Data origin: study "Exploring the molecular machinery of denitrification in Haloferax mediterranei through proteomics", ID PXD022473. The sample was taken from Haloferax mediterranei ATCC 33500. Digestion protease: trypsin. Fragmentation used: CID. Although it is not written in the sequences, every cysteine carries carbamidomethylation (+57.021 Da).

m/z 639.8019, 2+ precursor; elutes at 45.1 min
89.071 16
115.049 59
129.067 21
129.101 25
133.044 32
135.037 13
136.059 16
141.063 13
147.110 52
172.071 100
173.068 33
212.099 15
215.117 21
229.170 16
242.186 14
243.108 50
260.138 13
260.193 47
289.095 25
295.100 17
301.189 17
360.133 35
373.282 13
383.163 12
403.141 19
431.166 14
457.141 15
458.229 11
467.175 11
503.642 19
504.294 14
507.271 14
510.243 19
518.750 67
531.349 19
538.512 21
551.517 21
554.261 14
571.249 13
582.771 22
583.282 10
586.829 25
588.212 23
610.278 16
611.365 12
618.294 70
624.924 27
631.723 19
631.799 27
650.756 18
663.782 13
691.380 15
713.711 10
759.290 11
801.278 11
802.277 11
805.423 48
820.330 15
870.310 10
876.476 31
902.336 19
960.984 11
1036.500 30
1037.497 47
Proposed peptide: (+43.01)-AGACANCASILK
Conf.: probable
Next best: none found
Elemental formula: C50H87N17O18S2 | Intensity explained: 54% | Cleavages seen: 10 of 11 | From protein: (2Fe-2S)-binding protein (fdx, I3R8W4) | Residues: 66-77 | Organism: Haloferax mediterranei | Residues the ladder does not order: A8-S9
What each peak is:
m/z 147.110: y1
m/z 260.193: y2
m/z 373.282: y3
m/z 531.349: y5
m/z 691.380: y6
m/z 805.423: y7
m/z 876.476: y8
m/z 1036.500: y9
m/z 518.750: y9 2+
m/z 554.261: y10 2+
m/z 582.771: y11 2+
m/z 115.049: b1
m/z 172.071: b2
m/z 243.108: b3
m/z 403.141: b4
m/z 588.212: b6
m/z 129.101: y1-H2O
m/z 242.186: y2-H2O
m/z 510.243: y9-NH3 2+
m/z 801.278: b8-H2O
m/z 215.117: a3
m/z 129.067: int GA
m/z 289.095: int GAC
m/z 360.133: int GACA
m/z 133.044: imm. C(cam)
m/z 802.277: b8-H2O 13C